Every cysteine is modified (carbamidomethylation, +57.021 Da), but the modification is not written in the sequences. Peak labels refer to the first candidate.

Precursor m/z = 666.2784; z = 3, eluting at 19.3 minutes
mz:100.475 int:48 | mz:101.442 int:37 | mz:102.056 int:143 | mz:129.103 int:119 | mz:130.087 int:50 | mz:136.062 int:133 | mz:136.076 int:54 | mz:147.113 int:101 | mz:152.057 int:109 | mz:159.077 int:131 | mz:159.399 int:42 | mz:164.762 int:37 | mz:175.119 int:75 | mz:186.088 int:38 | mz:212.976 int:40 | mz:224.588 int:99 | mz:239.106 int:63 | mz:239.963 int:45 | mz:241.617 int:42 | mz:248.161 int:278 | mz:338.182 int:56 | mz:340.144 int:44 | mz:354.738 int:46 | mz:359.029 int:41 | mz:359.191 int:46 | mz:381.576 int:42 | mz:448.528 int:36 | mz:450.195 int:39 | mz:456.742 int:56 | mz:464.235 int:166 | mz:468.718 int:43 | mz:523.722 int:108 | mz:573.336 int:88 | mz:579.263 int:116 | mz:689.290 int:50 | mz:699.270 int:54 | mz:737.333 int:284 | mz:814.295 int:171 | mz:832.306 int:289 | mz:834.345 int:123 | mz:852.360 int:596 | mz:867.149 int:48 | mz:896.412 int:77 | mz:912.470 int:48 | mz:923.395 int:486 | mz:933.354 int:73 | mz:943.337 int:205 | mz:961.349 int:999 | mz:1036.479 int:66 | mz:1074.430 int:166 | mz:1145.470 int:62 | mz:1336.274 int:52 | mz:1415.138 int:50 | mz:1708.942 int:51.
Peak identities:
- 961.349: b8
- 852.360: y8
- 923.395: y9
- 832.306: b7
- 737.333: y7
- 248.161: y2
- 943.337: b8-H2O
- 814.295: b7-H2O
- 464.235: y4
- 1074.430: b9
- 102.056: a1
- 159.077: internal AS
- 834.345: y8-H2O
- 129.103: y1-H2O
- 579.263: y5
- 147.113: y1
- 933.354: a8
- 1036.479: y10
- 1145.470: b10
- 699.270: b6-H2O
- 130.087: y1-NH3
- 689.290: y13-H2O^2+
- 359.191: y3-H2O
Rank 1: ENSRDDDELADASDSETK
Est. probability: 0.99
Lower-ranked matches: none found
Modifications: none | Molecular formula: C76H121N23O40 | Mass error: -0.4 ppm | Bond coverage: 9 of 17 | Measured neutral mass: 1995.813 Da | Residues the ladder does not order: E1-D7, A12-S13, S15-E16

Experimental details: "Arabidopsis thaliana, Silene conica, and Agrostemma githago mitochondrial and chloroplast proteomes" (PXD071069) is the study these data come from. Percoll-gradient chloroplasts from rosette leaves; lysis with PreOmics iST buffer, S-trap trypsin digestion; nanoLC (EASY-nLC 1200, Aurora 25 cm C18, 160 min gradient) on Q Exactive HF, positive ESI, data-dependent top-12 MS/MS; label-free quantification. The peptides result from digestion with trypsin. MS2 spectra: HCD, acquired on Q Exactive HF.